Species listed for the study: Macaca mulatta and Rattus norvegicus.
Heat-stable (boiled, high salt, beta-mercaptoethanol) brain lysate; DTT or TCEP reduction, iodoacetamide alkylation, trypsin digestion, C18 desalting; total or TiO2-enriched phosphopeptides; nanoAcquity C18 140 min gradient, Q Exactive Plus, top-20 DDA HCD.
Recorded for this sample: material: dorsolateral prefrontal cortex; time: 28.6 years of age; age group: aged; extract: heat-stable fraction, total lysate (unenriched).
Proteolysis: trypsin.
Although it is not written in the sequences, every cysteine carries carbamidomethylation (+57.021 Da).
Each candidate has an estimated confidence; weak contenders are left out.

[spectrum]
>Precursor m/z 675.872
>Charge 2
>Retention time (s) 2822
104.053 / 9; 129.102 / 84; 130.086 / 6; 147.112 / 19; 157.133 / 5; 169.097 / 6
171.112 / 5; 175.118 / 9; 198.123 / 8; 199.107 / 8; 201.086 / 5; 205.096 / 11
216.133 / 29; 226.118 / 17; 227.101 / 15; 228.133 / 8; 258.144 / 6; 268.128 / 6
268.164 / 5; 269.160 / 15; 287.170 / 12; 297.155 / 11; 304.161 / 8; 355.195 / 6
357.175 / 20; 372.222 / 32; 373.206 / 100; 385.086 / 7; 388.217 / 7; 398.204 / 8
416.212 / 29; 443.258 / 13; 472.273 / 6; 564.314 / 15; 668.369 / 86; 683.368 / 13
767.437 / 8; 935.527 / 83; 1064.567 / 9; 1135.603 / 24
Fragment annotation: 129.10 = y1-H2O; 130.09 = y1-NH3; 147.11 = y1; 169.10 = PA internal; 171.11 = AV internal; 198.12 = b2-H2O; 199.11 = b2-NH3; 201.09 = AE internal; 216.13 = b2; 226.12 = PQ internal; 227.10 = EP internal; 258.14 = y2-NH3; 268.16 = PAV internal; 269.16 = b3-H2O; 287.17 = b3; 297.16 = PQA internal; 355.20 = y3-NH3; 372.22 = y3; 388.22 = a4; 398.20 = b4-H2O; 416.21 = b4; 443.26 = y4; 564.31 = PAVPQA internal; 668.37 = y6; 683.37 = b7; 767.44 = y7; 935.53 = y9; 1064.57 = y10; 1135.60 = y11
Match: SKAEPAVPQAPQK
Match confidence: 99%
Alternatives: nothing close
Mods: none
Chemical formula: C59H99N17O19
Monoisotopic mass: 1349.7303 Da
Matched intensity: 76%
Backbone bonds with an ion: 8 of 12
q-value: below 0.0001
Neutral mass: 1349.729 Da
Order not fixed by the main ion series: S1-K2, P5-A6, P8-Q9, P11-Q12